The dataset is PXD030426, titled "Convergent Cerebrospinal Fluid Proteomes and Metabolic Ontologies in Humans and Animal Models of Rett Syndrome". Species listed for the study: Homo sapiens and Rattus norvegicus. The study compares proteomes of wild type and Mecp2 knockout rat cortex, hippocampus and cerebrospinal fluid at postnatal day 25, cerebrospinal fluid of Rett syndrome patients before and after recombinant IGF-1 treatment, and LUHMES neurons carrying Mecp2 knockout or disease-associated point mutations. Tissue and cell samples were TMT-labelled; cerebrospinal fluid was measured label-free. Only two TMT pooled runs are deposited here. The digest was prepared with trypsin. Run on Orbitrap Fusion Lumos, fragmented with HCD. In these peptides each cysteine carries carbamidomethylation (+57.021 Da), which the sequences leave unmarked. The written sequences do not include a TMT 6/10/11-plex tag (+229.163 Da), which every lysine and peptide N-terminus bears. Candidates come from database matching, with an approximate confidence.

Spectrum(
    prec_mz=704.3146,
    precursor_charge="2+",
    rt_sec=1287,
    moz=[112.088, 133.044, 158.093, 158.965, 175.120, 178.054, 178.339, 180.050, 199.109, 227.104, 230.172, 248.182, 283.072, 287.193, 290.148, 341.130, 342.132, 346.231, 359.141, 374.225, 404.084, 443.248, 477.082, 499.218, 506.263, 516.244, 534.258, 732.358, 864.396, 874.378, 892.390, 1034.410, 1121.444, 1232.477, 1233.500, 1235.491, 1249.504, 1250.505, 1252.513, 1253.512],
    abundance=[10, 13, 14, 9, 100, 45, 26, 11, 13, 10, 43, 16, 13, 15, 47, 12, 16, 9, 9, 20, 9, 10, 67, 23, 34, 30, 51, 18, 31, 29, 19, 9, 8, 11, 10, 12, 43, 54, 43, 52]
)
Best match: GSCPTCPEDR [almost certain]
PTMs: only the fixed ones | Calculated mass: 1406.6121 Da | Precursor mass error: +1.8 ppm | Backbone bonds with an ion: 7 of 9 | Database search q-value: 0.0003 | Order not fixed by the main ion series: P4-T5, P7-E8
Explained peaks: y1 at 175.12, y2 at 290.15, y4 at 516.24, y7 at 874.38, y8 at 1034.41, y9 at 1121.44, b1 at 287.19, b2 at 374.23, b3 at 534.26, b5 at 732.36, b6 at 892.39, y1-NH3 at 158.09, y4-NH3 at 499.22, a2 at 346.23, a3 at 506.26, a6 at 864.40, int. PT at 199.11, int. PE at 227.10, int. CPT-H2O at 341.13, int. PED at 342.13, int. CPT at 359.14, imm R-NH3 at 112.09, imm C(cam) at 133.04, intact tag at 230.17